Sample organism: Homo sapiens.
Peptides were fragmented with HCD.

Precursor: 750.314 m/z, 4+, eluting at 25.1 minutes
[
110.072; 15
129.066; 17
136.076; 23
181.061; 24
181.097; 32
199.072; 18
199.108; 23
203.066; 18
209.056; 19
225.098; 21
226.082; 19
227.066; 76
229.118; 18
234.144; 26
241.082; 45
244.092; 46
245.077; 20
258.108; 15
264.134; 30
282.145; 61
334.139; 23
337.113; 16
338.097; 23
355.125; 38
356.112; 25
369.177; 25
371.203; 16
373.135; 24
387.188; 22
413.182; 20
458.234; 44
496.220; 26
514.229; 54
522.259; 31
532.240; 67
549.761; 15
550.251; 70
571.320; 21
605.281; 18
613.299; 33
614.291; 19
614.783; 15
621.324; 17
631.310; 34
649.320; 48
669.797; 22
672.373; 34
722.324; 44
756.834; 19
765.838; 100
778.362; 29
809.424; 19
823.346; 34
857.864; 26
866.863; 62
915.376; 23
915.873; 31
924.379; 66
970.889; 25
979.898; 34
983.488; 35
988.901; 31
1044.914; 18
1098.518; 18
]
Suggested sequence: PTTSYVEDQEDSDSSEEDSSHTLSHSK isolated at M+1
P(correct): 90%
Competing matches: none
Mods: none | Theoretical neutral mass: 2996.2279 Da | Intensity explained: 77% | Bonds covered: 20 of 26 | Protein match: Dentin matrix acidic phosphoprotein 1 (DMP1, Q13316) | Precursor neutral mass: 2997.227 Da (M+1 peak)
Labelled peaks:
234.144  y2
371.203  y3
458.234  y4
571.320  y5
672.373  y6
809.424  y7
983.488  y9
1098.518  y10
549.761  y10^2
614.291  y11^2
722.324  y13^2
765.838  y14^2
823.346  y15^2
866.863  y16^2
924.379  y17^2
988.901  y18^2
199.108  b2
387.188  b4
550.251  b5
649.320  b6
778.362  b7
605.281  y11-18^2
669.797  y12-18^2
756.834  y14-18^2
857.864  y16-18^2
915.376  y17-18^2
915.873  y17-17^2
979.898  y18-18^2
181.097  b2-18
282.145  b3-18
369.177  b4-18
532.240  b5-18
631.310  b6-18
522.259  a5
621.324  a6
203.066  int(DS)
225.098  int(SH)
227.066  int(ED-18)
229.118  int(VE)
244.092  int(DQ)
245.077  int(ED)
258.108  int(QE)
355.125  int(EDQ-18)
373.135  int(EDQ)
110.072  immonium H
136.076  immonium Y